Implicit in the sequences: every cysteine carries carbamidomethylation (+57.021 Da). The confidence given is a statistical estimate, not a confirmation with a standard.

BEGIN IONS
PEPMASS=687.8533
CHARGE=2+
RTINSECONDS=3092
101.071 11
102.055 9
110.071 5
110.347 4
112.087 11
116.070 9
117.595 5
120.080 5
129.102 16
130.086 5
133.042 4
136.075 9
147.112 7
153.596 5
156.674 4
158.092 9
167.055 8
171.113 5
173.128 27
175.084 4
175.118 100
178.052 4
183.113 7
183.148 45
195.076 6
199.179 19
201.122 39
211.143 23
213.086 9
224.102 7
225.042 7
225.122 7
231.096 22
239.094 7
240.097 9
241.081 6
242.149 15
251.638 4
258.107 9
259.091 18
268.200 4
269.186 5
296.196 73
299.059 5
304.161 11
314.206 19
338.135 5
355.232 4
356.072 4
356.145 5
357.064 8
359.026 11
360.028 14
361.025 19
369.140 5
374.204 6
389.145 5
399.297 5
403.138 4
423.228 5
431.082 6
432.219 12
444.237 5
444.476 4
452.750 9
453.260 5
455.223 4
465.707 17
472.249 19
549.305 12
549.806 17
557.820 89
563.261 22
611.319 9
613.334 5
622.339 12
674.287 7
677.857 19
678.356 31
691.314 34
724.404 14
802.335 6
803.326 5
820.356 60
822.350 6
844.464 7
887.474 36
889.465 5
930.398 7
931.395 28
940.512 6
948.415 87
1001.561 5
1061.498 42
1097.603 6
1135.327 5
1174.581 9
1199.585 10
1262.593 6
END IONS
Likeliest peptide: LSLLQEQMQER (confidence 99%)
Elemental formula: C57H99N17O20S
Monoisotopic mass: 1373.6973 Da
Mass error: -3.8 ppm
Explained intensity: 48%
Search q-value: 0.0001
Protein match: histidine kinase (NITMOv2_0513, A0A0K2G7X2)
Taxon: Nitrospira moscoviensis
Annotated peaks: y1 175.118; y2 304.161; y3 432.219; y4 563.261; y5 691.314; y6 820.356; y7 948.415; y8 1061.498; y9 1174.581; b2 201.122; b3 314.206; y1-17 158.092; y5-17 674.287; y6-17 803.326; y7-18 930.398; y7-17 931.395; y7-18(2+) 465.707; b2-18 183.113; b3-18 296.196; a2 173.128; int QE-18 240.097; int LQ 242.149; int QE 258.107; int LLQ 355.232; int EQM 389.145; imm Q 101.071; imm E 102.055; imm R-17 112.087

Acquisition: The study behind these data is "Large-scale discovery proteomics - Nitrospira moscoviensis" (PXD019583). Organism(s): Nitrospira moscoviensis. Proteins were proteolysed with trypsin. MS used: Q Exactive.